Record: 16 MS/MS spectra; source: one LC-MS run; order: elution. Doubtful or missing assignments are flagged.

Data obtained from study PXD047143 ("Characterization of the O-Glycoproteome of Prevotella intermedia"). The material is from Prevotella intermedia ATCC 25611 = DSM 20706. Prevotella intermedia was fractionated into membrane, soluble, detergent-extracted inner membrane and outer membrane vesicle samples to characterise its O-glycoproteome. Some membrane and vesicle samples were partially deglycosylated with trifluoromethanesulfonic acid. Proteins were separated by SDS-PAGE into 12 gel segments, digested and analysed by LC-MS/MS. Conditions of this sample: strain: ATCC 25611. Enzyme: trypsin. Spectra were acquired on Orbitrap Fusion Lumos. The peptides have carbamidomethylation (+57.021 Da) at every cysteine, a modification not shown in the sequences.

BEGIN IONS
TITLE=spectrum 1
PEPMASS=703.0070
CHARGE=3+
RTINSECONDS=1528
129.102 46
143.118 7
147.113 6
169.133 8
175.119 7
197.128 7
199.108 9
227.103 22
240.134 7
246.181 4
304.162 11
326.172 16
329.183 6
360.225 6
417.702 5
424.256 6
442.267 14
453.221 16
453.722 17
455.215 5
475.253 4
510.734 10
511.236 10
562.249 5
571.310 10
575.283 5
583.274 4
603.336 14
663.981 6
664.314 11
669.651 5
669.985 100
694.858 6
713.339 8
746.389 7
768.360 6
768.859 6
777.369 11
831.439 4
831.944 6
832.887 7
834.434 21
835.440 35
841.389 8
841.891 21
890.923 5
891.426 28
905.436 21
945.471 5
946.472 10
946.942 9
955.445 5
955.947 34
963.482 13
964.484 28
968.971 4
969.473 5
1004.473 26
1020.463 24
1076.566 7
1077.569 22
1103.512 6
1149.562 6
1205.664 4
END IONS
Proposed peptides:
1) VPEVEQFEKN[Deamidated]AGSKEEER selected as M+1: 80%
What each peak is:
a2	169.13
y1	175.12
b2	197.13
y2	304.16
b3	326.17
y7++	417.70
y8++	453.22
y8++ 13C	453.72
internal PEVE	455.22
y9++	510.73
y9++ 13C	511.24
y4	562.25
internal PEVEQ	583.27
y17+++	669.65
y17+++ 13C	669.99
y13-NH3++	768.36
y13-NH3++ 13C	768.86
y6	777.37
y14++	841.39
y14++ 13C	841.89
y15++	890.92
y15++ 13C	891.43
y8	905.44
y16++	955.45
y16++ 13C	955.95
y9	1020.46

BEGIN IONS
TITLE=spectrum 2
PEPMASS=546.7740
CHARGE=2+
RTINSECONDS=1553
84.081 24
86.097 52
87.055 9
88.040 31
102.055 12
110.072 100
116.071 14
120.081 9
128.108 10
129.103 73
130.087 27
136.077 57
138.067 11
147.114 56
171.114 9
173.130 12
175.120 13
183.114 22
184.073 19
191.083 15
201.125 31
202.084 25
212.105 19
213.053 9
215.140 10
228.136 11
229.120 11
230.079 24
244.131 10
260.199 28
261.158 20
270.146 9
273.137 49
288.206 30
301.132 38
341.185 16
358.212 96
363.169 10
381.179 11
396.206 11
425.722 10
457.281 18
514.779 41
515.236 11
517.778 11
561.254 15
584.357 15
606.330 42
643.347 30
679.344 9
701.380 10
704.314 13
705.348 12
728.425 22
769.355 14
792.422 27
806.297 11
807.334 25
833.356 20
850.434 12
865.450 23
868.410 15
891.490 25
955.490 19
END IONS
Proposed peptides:
1) HYLM[Oxidation]E[Methyl]EIK: 80%
2) HYLM[Oxidation]EE[Methyl]IK: 10%
The peaks do not settle the modification site.
What each peak is (first sequence):
imm(K-NH3)	84.08
imm(L/I)	86.10
imm(E)	102.06
imm(H)	110.07
y1-H2O	129.10
y1-NH3	130.09
imm(Y)	136.08
y1	147.11
y2	260.20
a2	273.14
b2	301.13
b3-H2O	396.21
precursor-CH4SO++	514.78
b4	561.25
y5	679.34
b5	704.31
y6-CH4SO	728.43
b6-CH4SO	769.36
y6	792.42
b6	833.36
y7-CH4SO	891.49
y7	955.49

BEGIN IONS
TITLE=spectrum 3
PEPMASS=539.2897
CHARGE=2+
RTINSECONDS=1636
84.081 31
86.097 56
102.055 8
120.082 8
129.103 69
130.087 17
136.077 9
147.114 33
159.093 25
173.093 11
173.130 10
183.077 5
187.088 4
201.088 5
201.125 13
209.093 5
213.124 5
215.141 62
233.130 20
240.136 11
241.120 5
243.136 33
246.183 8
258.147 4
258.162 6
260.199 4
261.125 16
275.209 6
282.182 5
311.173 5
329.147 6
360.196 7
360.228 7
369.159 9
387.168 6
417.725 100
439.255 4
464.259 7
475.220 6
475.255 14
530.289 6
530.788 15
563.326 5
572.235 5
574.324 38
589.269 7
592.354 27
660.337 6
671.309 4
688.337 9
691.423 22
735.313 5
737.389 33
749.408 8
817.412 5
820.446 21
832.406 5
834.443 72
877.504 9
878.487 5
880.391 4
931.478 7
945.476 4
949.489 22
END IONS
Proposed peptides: no confident match

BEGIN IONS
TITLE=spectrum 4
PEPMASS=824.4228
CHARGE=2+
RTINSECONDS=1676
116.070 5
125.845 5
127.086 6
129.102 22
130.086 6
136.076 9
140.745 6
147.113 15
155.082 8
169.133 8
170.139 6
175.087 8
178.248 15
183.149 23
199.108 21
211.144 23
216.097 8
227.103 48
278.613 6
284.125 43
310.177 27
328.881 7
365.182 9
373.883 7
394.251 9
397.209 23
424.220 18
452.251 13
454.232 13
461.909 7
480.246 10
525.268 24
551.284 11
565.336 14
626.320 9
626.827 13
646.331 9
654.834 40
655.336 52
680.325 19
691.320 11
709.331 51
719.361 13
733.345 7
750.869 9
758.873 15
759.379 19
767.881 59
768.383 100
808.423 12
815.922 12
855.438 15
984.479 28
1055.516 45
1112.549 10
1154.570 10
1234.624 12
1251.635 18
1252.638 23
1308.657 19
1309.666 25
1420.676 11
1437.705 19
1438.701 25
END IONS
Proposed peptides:
1) IPEGPVAEKW[Oxidation]TNYK: 75%
What each peak is:
internal GP-CO	127.09
y1-H2O	129.10
y1-NH3	130.09
imm(Y)	136.08
y1	147.11
internal GP	155.08
a2	183.15
internal PE-CO	199.11
b2	211.14
internal TN	216.10
internal PE	227.10
internal PEG	284.13
y2	310.18
b4	397.21
y3	424.22
b9-H2O++	452.25
internal PEGPV	480.25
y4	525.27
internal PEGPVA	551.28
y10++	626.32
y10++ 13C	626.83
y11++	654.83
y11++ 13C	655.34
y5-H2O	709.33
y12++	719.36
y13-H2O++	758.87
y13-H2O++ 13C	759.38
y13++	767.88
y13++ 13C	768.38
y6	855.44
y7	984.48
y8	1055.52
y10	1251.64
y10 13C	1252.64
y11	1308.66
y11 13C	1309.67
y12-NH3	1420.68
y12	1437.71
y12 13C	1438.70

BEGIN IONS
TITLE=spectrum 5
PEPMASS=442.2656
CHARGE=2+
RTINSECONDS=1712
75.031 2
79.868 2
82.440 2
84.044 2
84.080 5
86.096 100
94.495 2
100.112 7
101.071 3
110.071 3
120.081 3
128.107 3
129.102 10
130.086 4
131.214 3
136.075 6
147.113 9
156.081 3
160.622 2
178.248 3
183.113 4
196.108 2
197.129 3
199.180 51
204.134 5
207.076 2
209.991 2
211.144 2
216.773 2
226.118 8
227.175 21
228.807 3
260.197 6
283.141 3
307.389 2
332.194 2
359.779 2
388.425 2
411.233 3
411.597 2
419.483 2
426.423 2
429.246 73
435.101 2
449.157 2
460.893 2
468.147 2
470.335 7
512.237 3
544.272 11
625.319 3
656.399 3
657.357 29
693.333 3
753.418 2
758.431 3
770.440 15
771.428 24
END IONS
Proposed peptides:
1) ILLDPQGK: 99%
Modified residues: none
Order taken from the database: none
What each peak is:
imm(Q-NH3)	84.04
imm(K-NH3)	84.08
imm(L/I)	86.10
imm(Q)	101.07
y1-H2O	129.10
y1-NH3	130.09
y1	147.11
a2	199.18
y2	204.13
internal PQ	226.12
b2	227.18
internal PQG	283.14
y3	332.19
y4-H2O	411.23
y4	429.25
y5	544.27
y6	657.36
y7-NH3	753.42
y7	770.44

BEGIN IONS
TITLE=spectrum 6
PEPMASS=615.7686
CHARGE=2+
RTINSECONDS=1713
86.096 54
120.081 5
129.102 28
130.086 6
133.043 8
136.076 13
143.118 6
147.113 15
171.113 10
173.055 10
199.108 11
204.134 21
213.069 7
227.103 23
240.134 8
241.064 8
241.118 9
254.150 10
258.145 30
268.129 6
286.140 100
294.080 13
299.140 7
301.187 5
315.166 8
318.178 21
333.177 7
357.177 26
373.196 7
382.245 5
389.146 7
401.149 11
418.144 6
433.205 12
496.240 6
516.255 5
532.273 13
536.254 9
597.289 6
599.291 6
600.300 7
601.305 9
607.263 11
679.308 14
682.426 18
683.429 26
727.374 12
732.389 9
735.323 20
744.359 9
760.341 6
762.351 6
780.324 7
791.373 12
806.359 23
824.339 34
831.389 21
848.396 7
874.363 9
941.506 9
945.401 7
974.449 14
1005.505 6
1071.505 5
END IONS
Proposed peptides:
1) GLDAYDYGDNK: 95%
Modified residues: none
Order taken from the database: G1-L2, Y5-Y7, G8-N10
What each peak is:
imm(L/I)	86.10
y1-H2O	129.10
y1-NH3	130.09
imm(Y)	136.08
a2	143.12
y1	147.11
b2	171.11
a3	258.15
b3-H2O	268.13
b3	286.14
b4	357.18
y4	433.21
b7-H2O	780.32
y7	874.36
y8	945.40

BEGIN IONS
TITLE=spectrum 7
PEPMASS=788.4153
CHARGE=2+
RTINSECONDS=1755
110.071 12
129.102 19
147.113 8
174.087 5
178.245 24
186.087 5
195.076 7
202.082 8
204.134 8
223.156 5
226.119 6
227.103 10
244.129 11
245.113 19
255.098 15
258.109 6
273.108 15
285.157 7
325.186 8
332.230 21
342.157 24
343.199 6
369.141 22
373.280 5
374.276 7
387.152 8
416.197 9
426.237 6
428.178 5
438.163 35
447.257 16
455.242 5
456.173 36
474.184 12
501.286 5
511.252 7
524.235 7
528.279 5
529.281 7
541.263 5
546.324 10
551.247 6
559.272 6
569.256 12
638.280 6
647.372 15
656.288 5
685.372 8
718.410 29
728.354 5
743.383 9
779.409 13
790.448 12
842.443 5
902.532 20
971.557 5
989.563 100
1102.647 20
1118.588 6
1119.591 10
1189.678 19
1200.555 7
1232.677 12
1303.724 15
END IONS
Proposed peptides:
1) E[Methyl]ENSISLAATVDKGK: 45%
2) EE[Methyl]NSISLAATVDKGK: 45%
The peaks do not settle the modification site.
What each peak is (first sequence):
y1-H2O	129.10
y1	147.11
internal NS-CO	174.09
internal NS	202.08
y2	204.13
internal DK	244.13
a2	245.11
b2-H2O	255.10
b2	273.11
y3	332.23
internal VDK	343.20
b3-H2O	369.14
b3	387.15
y4	447.26
b4-H2O	456.17
b4	474.18
y5	546.32
b5-H2O	569.26
y6	647.37
b6-H2O	656.29
y7	718.41
precursor-H2O++	779.41
y9	902.53
y10-H2O	971.56
y10	989.56
y11	1102.65
y12	1189.68
y13	1303.72

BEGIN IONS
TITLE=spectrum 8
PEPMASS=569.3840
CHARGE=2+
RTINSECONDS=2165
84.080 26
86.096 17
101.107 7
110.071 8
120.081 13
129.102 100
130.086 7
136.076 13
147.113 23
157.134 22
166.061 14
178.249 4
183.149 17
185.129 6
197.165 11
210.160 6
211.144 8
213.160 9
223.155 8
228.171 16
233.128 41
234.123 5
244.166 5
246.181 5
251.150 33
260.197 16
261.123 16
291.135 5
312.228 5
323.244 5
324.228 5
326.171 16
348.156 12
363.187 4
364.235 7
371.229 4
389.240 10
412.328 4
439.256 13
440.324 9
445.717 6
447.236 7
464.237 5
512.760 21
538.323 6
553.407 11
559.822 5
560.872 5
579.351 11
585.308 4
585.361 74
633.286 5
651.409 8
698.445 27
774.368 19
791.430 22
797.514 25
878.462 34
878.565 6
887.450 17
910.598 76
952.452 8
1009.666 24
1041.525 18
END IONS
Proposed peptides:
1) KVLVIPVELK: 99%
Modified residues: none
Order taken from the database: P6-V7
What each peak is:
imm(K-NH3)	84.08
imm(L/I)	86.10
a1	101.11
y1-H2O	129.10
y1-NH3	130.09
y1	147.11
b2-H2O	210.16
b2-NH3	211.14
b2	228.17
y2	260.20
internal VLV	312.23
b3-H2O	323.24
b3-NH3	324.23
internal PVE	326.17
y3-H2O	371.23
y3	389.24
a4	412.33
internal IPVE	439.26
b4	440.32
b5	553.41
precursor-NH3++	560.87
y5	585.36
y6	698.45
y7	797.51
b8	878.57
y8	910.60
y9	1009.67

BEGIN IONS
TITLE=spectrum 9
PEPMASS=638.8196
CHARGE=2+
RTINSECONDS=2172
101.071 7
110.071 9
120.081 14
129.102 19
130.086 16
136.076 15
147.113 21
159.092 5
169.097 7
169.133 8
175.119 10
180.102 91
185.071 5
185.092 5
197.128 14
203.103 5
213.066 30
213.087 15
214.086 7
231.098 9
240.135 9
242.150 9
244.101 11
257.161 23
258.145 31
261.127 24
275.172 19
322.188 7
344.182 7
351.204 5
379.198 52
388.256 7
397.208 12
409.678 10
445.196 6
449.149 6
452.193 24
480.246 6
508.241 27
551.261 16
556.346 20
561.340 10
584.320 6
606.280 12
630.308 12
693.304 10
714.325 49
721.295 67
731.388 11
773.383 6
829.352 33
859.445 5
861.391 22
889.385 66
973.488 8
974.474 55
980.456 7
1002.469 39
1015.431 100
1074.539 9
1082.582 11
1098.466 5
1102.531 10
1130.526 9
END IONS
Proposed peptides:
1) TTTNQFYVFR: 90%
Modified residues: none
Order taken from the database: Y7-V8
What each peak is:
imm(Q)	101.07
imm(F)	120.08
imm(Y)	136.08
y1	175.12
b2-H2O	185.09
b2	203.10
y2	322.19
y4	584.32
precursor-NH3++	630.31
y5	731.39
y6	859.45
y7	973.49
y8	1074.54
b9	1102.53

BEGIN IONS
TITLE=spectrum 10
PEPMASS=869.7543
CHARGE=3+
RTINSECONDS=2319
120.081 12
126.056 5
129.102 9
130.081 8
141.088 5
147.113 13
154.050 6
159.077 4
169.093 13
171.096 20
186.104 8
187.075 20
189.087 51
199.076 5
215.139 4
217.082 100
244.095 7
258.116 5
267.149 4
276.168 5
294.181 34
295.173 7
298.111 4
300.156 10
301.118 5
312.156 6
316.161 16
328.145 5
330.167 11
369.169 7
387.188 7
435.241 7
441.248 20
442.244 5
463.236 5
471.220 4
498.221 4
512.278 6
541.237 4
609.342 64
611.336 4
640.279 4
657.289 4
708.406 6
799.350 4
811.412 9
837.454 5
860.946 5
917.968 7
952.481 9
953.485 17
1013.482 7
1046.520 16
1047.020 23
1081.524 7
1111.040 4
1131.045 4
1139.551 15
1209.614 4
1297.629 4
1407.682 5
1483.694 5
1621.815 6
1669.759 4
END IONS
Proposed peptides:
1) SELGEGEANVTLDMKEDEVPAVFK: 40%
What each peak is:
imm(F)	120.08
y1-H2O	129.10
y1	147.11
a2	189.09
internal TL	215.14
b2	217.08
internal GEG	244.10
y2	294.18
internal ELG	300.16
b3-H2O	312.16
b3	330.17
b4	387.19
b5-H2O	498.22
y14++	811.41
y15++	860.95
y16++	917.97
y17++	953.49
y19++	1046.52
y19++ 13C	1047.02
y20++	1111.04
y21-NH3++	1131.05
y21++	1139.55
y12	1407.68
y14	1621.82

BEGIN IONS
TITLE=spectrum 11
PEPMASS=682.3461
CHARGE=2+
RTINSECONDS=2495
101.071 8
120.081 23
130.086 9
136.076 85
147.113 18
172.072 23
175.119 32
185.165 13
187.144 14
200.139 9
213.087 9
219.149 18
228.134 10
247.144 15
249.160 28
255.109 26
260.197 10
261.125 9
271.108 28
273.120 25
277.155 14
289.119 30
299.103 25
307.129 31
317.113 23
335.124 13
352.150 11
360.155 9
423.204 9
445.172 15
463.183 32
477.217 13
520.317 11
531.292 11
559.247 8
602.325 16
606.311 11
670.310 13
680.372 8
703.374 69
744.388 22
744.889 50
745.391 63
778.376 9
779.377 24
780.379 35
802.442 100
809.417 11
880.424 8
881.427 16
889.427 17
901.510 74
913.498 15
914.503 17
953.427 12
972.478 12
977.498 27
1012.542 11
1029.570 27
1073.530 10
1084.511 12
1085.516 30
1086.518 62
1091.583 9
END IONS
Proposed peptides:
1) [Acetyl]-EYQVVTAQLDR: 75%
What each peak is:
imm(Q)	101.07
imm(Y)	136.08
y1	175.12
y2-NH3	273.12
a2	307.13
b2-H2O	317.11
b2	335.12
b3-H2O	445.17
b3	463.18
y4	531.29
y5	602.33
y6	703.37
y7	802.44
y8	901.51
y9-NH3	1012.54
y9	1029.57

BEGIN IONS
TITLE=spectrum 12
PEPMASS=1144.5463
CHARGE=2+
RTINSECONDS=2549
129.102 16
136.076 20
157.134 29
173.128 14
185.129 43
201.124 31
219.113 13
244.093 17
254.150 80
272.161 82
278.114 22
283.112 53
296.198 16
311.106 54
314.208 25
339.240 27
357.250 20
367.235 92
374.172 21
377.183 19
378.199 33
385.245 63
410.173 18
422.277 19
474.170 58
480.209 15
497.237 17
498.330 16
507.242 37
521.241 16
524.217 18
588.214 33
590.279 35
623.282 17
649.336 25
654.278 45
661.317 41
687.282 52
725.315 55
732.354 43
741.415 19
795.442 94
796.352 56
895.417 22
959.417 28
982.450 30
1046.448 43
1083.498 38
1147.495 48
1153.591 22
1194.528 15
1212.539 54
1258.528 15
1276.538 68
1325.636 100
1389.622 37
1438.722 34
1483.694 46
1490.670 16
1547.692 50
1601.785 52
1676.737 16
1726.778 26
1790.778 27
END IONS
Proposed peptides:
1) AISLLNEGTIETSYAAM[Oxidation]EGSSK: 99%
Modified residues: oxidation on M17
Order taken from the database: A1-I2, G19-K22
What each peak is:
y1-H2O	129.10
imm(Y)	136.08
a2	157.13
internal IS-CO	173.13
b2	185.13
internal IS	201.12
internal NE	244.09
b3-H2O	254.15
b3	272.16
internal ISL-H2O	296.20
internal ISL	314.21
a4	357.25
b4-H2O	367.24
y4	378.20
b4	385.25
b5	498.33
y5	507.24
y6-CH4SO	590.28
y6	654.28
y7-CH4SO	661.32
y7	725.32
y8-CH4SO	732.35
b7	741.42
y8	796.35
y9-CH4SO	895.42
y9	959.42
y10-CH4SO	982.45
y10	1046.45
y11-CH4SO	1083.50
y11	1147.50
y12-CH4SO	1212.54
y12-H2O	1258.53
y12	1276.54
y13	1389.62
y15-CH4SO	1483.69
y14	1490.67
y15	1547.69
y16	1676.74
y17-CH4SO	1726.78
y17	1790.78

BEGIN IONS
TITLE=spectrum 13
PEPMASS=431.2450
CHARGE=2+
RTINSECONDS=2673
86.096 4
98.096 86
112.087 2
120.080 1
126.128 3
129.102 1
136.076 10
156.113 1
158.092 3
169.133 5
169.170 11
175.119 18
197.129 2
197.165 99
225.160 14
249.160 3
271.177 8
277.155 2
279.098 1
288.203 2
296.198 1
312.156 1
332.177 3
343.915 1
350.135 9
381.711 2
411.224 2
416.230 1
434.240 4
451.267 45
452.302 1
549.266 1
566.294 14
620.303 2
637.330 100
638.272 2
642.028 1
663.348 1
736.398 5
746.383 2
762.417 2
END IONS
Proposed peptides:
1) [Delta:H(2)C(2)]-VVADYLR: 85%
Modified residues: an acetaldehyde adduct on the N-terminus
Order taken from the database: none
What each peak is:
imm(L/I)	86.10
a1	98.10
imm(R-NH3)	112.09
imm(Y)	136.08
y1-NH3	158.09
y1	175.12
a2	197.17
b2	225.16
internal YL-CO	249.16
y2-NH3	271.18
internal YL	277.16
internal DY	279.10
y2	288.20
b3	296.20
internal ADY	350.14
b4	411.22
y3-NH3	434.24
y3	451.27
y4-NH3	549.27
y4	566.29
y5-NH3	620.30
y5	637.33
y6	736.40

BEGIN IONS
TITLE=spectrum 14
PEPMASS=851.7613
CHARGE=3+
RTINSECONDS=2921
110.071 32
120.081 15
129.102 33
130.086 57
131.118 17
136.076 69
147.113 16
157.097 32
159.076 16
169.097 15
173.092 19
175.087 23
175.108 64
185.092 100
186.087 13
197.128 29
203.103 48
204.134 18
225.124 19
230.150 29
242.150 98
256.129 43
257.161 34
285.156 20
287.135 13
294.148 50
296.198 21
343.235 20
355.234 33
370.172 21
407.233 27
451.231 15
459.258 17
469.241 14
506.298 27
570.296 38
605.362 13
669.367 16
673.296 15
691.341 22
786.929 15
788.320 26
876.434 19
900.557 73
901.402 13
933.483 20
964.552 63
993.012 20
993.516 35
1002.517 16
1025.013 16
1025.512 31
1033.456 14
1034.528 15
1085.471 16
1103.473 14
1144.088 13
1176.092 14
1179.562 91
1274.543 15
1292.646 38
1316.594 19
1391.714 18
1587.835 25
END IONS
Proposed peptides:
1) TTAGGVW[Oxidation]LDGYSDHLPVVVYLM[Oxidation]K: 40%
What each peak is:
imm(H)	110.07
y1-H2O	129.10
y1-NH3	130.09
imm(Y)	136.08
y1	147.11
a2	175.11
b2-H2O	185.09
internal AGG	186.09
b2	203.10
y2-CH4SO	230.15
b3-H2O	256.13
internal AGGV	285.16
internal TAGG	287.14
y2	294.15
internal PVV	296.20
y3-CH4SO	343.24
b5-H2O	370.17
y3	407.23
b6-H2O	469.24
y4-CH4SO	506.30
y4	570.30
y5	669.37
y15++	876.43
y8-CH4SO	900.56
y8	964.55
y17-H2O++	1025.01
y17-NH3++	1025.51
y21-CH4SO++	1144.09
y21++	1176.09

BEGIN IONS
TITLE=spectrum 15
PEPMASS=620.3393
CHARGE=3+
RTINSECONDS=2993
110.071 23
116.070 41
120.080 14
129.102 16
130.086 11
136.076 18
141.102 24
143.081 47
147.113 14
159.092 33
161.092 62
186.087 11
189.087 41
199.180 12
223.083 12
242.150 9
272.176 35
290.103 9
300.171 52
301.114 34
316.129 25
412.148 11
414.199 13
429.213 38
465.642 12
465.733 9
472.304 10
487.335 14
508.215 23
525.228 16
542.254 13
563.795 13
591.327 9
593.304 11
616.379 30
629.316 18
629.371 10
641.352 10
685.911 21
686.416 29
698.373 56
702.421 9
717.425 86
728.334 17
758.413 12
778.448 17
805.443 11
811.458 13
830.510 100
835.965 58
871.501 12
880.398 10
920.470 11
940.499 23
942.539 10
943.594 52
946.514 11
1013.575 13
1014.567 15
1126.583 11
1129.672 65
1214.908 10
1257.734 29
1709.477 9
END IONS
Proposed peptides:
1) STN[Deamidated]GQLQWIITEALRK: 90%
Modified residues: deamidation on N3
Order taken from the database: G4-Q5, A13-R15
What each peak is:
y1-H2O	129.10
y1-NH3	130.09
y1	147.11
imm(W)	159.09
a2	161.09
internal GQ	186.09
b2	189.09
internal QL	242.15
internal WI-CO	272.18
internal WI	300.17
internal N[Deamidated]GQ	301.11
internal N[Deamidated]GQL	414.20
y8++	472.30
y4	487.34
y15+++	591.33
y5	616.38
y10++	629.37
y11++	685.91
y11++ 13C	686.42
y6	717.43
y13++	778.45
y7	830.51
y14++	835.97
y8	943.59
y9	1129.67
y10	1257.73

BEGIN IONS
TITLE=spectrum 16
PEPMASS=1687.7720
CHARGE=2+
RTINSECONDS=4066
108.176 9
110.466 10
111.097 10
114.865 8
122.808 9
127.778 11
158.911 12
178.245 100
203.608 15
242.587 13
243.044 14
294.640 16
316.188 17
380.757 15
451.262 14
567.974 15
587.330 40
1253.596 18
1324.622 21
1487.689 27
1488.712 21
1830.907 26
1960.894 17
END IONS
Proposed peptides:
1) TTVFLSDMNDFAAMNEVYAEFFNEPFPAR selected as M+1: 60%
What each peak is:
y5	587.33
y10	1253.60
y11	1324.62
y12	1487.69
y16	1960.89